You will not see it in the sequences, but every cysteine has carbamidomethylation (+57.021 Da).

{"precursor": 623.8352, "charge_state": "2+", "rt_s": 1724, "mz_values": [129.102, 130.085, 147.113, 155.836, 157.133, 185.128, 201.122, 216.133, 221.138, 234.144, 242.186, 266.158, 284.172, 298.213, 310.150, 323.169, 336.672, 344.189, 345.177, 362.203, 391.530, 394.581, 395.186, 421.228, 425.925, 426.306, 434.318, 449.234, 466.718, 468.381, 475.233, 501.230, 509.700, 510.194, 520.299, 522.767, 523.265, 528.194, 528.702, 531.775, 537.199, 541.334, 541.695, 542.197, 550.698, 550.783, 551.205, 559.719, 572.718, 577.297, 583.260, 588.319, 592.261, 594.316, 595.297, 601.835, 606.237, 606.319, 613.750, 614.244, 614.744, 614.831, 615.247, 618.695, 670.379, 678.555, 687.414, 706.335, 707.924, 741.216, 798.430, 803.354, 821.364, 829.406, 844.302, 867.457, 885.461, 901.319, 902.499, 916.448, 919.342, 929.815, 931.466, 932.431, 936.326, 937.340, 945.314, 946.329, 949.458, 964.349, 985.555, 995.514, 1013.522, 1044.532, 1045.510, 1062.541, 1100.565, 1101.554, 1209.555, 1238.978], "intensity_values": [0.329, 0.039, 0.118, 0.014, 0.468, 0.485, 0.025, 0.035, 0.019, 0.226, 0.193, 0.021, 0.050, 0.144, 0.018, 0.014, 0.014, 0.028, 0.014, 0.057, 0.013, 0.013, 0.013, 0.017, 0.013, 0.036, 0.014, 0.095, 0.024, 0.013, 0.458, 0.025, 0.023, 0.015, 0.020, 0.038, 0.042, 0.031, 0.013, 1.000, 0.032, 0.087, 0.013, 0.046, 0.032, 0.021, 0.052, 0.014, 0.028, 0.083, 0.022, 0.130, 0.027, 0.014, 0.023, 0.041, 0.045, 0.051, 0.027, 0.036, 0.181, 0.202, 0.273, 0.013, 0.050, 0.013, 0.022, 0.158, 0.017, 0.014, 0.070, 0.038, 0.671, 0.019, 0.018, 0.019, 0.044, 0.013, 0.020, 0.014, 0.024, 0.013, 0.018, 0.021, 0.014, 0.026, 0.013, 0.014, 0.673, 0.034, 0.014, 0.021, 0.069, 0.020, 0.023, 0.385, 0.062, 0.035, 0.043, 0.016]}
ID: AIIKDEQSQSK
Probability: 99%
Modifications: none | Chemical formula: C52H91N15O20 | Theoretical neutral mass: 1245.6565 Da | Precursor error: -0.5 ppm | Matched intensity: 79% | Bond coverage: 10 of 10 | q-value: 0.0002 | Protein: Pre-mRNA-splicing factor cwf21 (cwf21, O14161) | Protein positions: 105-115 | Organism: Schizosaccharomyces pombe | Precursor neutral mass: 1245.656 Da | Residues whose order the peaks leave open: none
Annotation:
147.113	y1
234.144	y2
362.203	y3
449.234	y4
577.297	y5
706.335	y6
821.364	y7
949.458	y8
475.233	y8(2+)
1062.541	y9
531.775	y9(2+)
588.319	y10(2+)
185.128	b2
298.213	b3
426.306	b4
541.334	b5
670.379	b6
798.430	b7
885.461	b8
1013.522	b9
1100.565	b10
550.783	b10(2+)
129.102	y1-H2O
130.085	y1-NH3
216.133	y2-H2O
344.189	y3-H2O
345.177	y3-NH3
803.354	y7-H2O
932.431	y8-NH3
466.718	y8-NH3(2+)
1044.532	y9-H2O
1045.510	y9-NH3
522.767	y9-H2O(2+)
523.265	y9-NH3(2+)
867.457	b8-H2O
995.514	b9-H2O
157.133	a2
614.831	p-H2O(2+)
242.186	int IK
501.230	int KDEQ

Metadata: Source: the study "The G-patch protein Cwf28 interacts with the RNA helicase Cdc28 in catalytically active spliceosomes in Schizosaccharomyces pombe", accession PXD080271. The sample was taken from Schizosaccharomyces pombe. Cleaved with trypsin. MS instrument: LTQ Orbitrap Elite | fragmentation: HCD.